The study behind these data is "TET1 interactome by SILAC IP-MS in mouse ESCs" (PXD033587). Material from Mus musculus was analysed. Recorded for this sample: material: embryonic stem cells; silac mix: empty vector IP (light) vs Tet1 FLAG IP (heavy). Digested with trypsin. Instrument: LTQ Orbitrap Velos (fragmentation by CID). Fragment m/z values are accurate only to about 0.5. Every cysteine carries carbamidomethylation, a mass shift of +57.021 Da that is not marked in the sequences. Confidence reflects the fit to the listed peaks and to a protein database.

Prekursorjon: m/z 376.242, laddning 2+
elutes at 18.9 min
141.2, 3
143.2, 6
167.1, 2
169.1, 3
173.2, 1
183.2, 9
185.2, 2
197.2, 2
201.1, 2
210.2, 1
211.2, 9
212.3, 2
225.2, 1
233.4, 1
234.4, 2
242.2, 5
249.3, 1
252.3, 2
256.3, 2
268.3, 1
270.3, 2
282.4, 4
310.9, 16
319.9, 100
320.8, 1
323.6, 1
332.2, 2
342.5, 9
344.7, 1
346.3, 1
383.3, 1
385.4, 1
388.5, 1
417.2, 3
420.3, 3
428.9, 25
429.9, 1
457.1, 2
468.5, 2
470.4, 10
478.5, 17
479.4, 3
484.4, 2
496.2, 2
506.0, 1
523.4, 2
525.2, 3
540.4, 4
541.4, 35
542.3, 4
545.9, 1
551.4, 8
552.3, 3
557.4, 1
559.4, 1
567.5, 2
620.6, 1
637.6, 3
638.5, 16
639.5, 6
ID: LPATIAR[Label:13C(6)15N(4)], high, 99%
Theoretical neutral mass: 750.4627 Da
Share of listed intensity explained: 65%
Bonds covered: 4 of 6
Organism: Mus musculus
Residues the ladder does not order: T4-A6
Peak assignments: 183.2 = a2, 185.2 = y1, 211.2 = b2, 282.4 = b3, 310.9 = y6-18^2, 319.9 = y6^2, 470.4 = y4, 478.5 = b5-18, 479.4 = b5-18+i, 541.4 = y5, 542.3 = y5+i, 567.5 = b6, 638.5 = y6, 639.5 = y6+i